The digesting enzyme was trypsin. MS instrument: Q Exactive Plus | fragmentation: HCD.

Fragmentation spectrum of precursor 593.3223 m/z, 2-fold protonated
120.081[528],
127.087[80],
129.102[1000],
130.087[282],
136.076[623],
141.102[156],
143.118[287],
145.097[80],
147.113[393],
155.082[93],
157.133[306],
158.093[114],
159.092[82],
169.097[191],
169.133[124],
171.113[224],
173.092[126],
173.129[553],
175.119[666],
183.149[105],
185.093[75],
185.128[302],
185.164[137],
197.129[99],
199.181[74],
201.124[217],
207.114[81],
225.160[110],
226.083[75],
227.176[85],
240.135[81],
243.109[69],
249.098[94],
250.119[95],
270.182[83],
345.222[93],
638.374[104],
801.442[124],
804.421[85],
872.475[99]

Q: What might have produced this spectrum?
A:
#1 LAEAYGHVGIR | very high

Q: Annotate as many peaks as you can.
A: y1 175.119 | imm. Y 136.076 | a2 157.133 | b2 185.128 | y7 801.442 | y1-NH3 158.093 | y6 638.374 | y8 872.475 | y3 345.222 | int VGI 270.182

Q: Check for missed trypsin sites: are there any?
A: None.

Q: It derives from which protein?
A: Acetolactate synthase (E4Q23_06055, A0ABX1TSY0, Candidatus Accumulibacter), residues 506 to 516.

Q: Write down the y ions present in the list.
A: y1, y3, y6, y7 and y8.

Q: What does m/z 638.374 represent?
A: m/z 638.374 = y6; the last 6 residues (GHVGIR), charge 1+.